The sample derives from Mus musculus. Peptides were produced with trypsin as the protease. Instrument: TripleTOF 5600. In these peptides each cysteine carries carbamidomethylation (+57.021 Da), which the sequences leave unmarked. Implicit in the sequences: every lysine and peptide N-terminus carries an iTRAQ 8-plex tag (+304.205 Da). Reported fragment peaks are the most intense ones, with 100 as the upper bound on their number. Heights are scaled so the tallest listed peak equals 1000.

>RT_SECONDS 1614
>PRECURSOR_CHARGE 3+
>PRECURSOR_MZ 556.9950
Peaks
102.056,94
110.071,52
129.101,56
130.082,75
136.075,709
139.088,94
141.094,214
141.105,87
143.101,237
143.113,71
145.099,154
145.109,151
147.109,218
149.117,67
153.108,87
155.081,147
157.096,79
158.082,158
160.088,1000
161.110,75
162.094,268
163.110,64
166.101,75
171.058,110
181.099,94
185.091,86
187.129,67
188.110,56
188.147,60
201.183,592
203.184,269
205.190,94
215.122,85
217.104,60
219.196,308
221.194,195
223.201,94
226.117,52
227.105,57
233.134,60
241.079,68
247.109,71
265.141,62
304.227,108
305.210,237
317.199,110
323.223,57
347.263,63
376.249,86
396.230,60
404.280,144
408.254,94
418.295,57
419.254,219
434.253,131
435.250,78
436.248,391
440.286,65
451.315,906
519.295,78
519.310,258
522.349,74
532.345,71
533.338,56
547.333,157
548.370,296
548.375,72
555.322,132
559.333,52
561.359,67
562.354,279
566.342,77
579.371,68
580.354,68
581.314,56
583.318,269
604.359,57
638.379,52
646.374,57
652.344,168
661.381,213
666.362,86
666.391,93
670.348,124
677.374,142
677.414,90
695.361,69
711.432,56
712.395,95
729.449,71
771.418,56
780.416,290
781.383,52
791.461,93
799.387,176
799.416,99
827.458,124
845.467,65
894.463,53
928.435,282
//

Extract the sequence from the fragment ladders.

The precursor ion at m/z 556.9950 carries charge 3+, so its neutral mass is 1667.963 Da.

Starting from water plus a proton (19.018), the y series reads from the C-terminus:
y1 451.315: +432.297 = K(+304.21)
y2 548.370: +97.055 = P
y3 711.432: +163.062 = Y
MH+ minus the last y ion: 957.54 = a gap, left open

The b ladder begins at 1.007 (a proton) and is read from the N-terminus:
b1 419.254: +418.247 = N with the terminal +304.21
b2 532.345: +113.091 = L/I
b3 661.381: +129.036 = E
b5 845.467: +184.086 = a gap that could be P + S

Across the two ladders, b 845.467 to the complement of y 711.432: 113.08 = L/I

Sequence with mass gaps: NLE[gap 184.086]LYPK. L = Leu or Ile.

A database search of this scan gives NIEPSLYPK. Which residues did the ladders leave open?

184.086 = PS (calculated 184.085)
Total: 1667.971 Da calculated, 1667.963 Da from the precursor.

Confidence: near certain
Annotated peaks:
451.315  y1+ +K
548.370  y2+ +P
711.432  y3+ +Y
419.254  b1+ +N
532.345  b2+ +I
661.381  b3+ +E
845.467  b5+ +PS
827.458  b5-H2O+
102.056  imm E
136.075  imm Y
305.210  intact tag